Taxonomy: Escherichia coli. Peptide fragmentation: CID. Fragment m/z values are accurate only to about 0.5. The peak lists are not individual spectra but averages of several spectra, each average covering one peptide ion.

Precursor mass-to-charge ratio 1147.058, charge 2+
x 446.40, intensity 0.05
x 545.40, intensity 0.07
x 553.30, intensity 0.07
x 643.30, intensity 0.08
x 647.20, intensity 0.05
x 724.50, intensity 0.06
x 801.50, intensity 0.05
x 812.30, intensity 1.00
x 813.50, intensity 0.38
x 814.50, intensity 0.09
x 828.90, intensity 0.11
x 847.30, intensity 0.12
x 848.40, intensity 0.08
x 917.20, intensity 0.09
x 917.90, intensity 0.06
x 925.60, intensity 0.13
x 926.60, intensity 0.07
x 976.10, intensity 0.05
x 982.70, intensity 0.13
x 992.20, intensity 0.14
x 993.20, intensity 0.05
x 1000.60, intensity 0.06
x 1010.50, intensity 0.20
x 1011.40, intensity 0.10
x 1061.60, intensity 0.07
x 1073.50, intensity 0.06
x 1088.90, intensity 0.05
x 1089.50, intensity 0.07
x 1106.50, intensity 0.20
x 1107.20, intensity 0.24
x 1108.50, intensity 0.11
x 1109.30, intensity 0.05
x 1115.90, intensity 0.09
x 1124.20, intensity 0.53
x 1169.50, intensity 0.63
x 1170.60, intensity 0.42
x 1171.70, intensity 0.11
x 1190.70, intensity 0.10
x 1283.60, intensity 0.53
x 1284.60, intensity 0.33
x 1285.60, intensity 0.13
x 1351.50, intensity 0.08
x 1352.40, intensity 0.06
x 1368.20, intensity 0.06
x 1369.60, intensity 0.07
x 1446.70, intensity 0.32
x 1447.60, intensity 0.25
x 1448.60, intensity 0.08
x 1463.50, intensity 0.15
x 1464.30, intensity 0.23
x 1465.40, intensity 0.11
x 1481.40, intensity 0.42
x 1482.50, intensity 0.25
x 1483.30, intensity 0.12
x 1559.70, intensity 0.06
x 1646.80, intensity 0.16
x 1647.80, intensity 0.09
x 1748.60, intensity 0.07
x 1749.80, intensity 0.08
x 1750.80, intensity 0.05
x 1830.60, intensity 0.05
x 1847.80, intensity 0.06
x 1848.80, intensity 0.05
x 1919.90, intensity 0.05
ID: DDVMGESLYNPM[Oxidation]LPGIVADLK
Posterior probability: 99%
Not ruled out: none found
Modified residues: oxidation on M12; Molecular formula: C100H161N23O34S2; Calculated monoisotopic mass: 2292.1018 Da; Explained intensity: 74%; Bonds covered: 12 of 20; Protein: Arginine--tRNA ligase (argS, P11875); Residues the ladder does not order: D2-V3, G5-E6, P11-M12, P14-I16, A18-K21
Annotation: 812.30 is y8, 1169.50 is y11, 1283.60 is y12, 1124.20 is b10, 1170.60 is y11 13C, 1481.40 is b13, 1284.60 is y12 13C, 1446.70 is y13, 1482.50 is b13 13C, 1447.60 is y13 13C, 1107.20 is b10-NH3, 1106.50 is b10-H2O, 1010.50 is b9, 1646.80 is y15, 1463.50 is b13-H2O, 992.20 is b9-H2O, 982.70 is y18^2, 925.60 is y9, 847.30 is b8, 1011.40 is b9 13C, 917.20 is y17^2, 1647.80 is y15 13C, 848.40 is b8 13C, 1351.50 is b12-NH3, 545.40 is y5, 1089.50 is y20^2, 926.60 is y9 13C, 1748.60 is b16, 1559.70 is y14, 1847.80 is b17, 1352.40 is b12-NH3 13C, 1848.80 is b17 13C, 647.20 is b6, 1830.60 is b17-NH3, 993.20 is b9-H2O 13C, 446.40 is y4